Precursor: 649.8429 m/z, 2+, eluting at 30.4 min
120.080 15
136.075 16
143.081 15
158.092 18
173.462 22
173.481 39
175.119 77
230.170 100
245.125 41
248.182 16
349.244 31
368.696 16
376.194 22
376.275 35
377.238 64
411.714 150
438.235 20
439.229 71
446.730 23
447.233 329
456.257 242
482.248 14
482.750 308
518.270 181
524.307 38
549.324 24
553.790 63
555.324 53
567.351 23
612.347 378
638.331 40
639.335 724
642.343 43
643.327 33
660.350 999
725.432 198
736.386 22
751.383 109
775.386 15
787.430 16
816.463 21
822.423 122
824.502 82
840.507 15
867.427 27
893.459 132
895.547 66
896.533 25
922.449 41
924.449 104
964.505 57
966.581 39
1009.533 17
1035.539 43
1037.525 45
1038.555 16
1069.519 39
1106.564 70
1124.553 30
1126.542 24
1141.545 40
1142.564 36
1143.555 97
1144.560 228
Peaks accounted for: 120.08 (immonium F); 158.09 (y1-NH3); 175.12 (y1); 230.17 (cleaved tag); 245.13 (y2-NH3); 349.24 (a1); 377.24 (b1); 524.31 (b2); 639.34 (b3); 642.34 (y6-H2O); 643.33 (y6-NH3); 660.35 (y6); 736.39 (b4); 867.43 (b5); 922.45 (y8); 924.45 (b6); 1009.53 (a7); 1037.53 (b7); 1106.56 (b8-H2O)
Proposed sequence: [+229.1629]-FFDPMGLSR
Conf.: 99%
Alternative assignments: none
PTMs: a TMT 6/10/11-plex tag on the N-terminus
Elemental formula: C57[13C]4H92N13[15N]O15S
Error: +1.6 ppm
Bonds covered: 8 of 8
Neutral mass: 1297.671 Da
Residues the ladder does not order: none

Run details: Sample from Chlamydomonas reinhardtii. The sample: material: extracellular vesicles from culture medium. Enzymatic digestion was performed using trypsin. Instrument and fragmentation method: Orbitrap Fusion, HCD.